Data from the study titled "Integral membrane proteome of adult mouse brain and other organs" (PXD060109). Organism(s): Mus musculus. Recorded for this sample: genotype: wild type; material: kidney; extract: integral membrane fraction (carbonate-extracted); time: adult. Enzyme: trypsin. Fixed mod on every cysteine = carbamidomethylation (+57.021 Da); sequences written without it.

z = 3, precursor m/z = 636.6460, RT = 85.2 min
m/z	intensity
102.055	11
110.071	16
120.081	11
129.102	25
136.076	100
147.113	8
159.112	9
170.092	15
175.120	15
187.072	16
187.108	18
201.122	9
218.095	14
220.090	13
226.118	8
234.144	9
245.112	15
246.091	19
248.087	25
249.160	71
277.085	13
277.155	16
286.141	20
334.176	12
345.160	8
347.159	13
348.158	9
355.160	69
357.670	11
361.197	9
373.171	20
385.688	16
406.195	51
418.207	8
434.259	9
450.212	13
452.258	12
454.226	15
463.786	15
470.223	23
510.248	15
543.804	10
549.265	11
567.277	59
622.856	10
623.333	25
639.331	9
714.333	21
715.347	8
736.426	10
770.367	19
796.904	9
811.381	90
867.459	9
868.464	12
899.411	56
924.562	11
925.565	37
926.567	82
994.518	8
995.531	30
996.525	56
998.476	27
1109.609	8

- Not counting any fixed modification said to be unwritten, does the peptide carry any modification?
  Yes - oxidation on M6.

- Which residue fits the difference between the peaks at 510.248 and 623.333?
  The separation is 113.085, consistent with leucine or isoleucine (L/I) at residue mass 113.084.

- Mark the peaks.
  245.112	y2
714.333	y6
357.670	y6++
811.381	y7
406.195	y7++
510.248	b4
623.333	b5
770.367	b6
385.688	b6++
899.411	b7
450.212	b7++
998.476	b8
470.223	y4-H2O
361.197	b3-H2O
355.160	int EKD-H2O
373.171	int EKD
567.277	int PPEKD
102.055	immonium E
110.071	immonium H

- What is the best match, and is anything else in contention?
  HLQMLM(+15.99)EVVPPEKDPE [very strong]

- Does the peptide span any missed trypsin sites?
  1 in total, after K13.

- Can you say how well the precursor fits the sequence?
  By calculation the m/z is 636.6462, which means an error of -0.4 ppm.

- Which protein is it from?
  b(0,+)-type amino acid transporter 1 (Slc7a9, Q9QXA6), residues 472 to 487.